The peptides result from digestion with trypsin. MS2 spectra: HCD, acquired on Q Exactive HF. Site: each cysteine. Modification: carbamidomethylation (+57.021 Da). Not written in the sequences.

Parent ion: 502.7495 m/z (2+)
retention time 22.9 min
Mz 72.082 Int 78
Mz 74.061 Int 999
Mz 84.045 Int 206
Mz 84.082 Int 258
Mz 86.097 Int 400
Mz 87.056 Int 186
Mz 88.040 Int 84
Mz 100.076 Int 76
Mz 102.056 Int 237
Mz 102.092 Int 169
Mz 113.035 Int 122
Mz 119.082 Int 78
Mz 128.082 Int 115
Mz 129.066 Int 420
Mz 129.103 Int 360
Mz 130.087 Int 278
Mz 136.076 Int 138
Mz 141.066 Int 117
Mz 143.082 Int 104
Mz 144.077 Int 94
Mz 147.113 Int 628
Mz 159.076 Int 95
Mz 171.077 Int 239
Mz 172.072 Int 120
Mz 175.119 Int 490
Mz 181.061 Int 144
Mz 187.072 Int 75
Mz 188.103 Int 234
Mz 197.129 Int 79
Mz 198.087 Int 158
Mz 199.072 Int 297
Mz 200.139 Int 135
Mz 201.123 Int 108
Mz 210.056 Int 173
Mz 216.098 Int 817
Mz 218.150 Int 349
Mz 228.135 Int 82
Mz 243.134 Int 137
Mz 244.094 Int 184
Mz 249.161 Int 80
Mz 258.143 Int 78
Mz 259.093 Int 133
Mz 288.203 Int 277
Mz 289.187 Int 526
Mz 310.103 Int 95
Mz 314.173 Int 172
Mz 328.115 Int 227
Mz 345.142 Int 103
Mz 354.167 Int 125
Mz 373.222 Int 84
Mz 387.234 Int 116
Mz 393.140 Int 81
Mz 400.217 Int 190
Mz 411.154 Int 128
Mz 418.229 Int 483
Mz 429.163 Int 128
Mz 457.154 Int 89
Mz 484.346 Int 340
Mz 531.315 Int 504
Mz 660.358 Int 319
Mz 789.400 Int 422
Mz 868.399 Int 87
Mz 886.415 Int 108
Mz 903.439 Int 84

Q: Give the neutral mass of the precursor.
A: The neutral mass is 1003.484 Da, from (m/z − 1.00728) × 2.

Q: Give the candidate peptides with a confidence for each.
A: TNEEIEAAK, 0.99

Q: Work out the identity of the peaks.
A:
74.061	a1
84.045	imm E-H2O
84.082	imm K-NH3
86.097	imm L/I
87.056	imm N
102.056	imm E
129.103	y1-H2O
130.087	y1-NH3
143.082	AA internal
147.113	y1
188.103	a2
198.087	b2-H2O
199.072	b2-NH3
200.139	y2-H2O
201.123	y2-NH3
216.098	b2
218.150	y2
243.134	EI internal
244.094	NE internal
259.093	EE internal
289.187	y3
314.173	IEA internal
328.115	b3-NH3
345.142	b3
400.217	y4-H2O
418.229	y4
457.154	b4-NH3
531.315	y5
660.358	y6
789.400	y7
886.415	y8-NH3
903.439	y8

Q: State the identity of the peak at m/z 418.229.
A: The peak at m/z 418.229 comes from y4, that is, the last 4 residues (EAAK), charge 1+.

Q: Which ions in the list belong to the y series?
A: y1, y2, y3, y4, y5, y6, y7 and y8.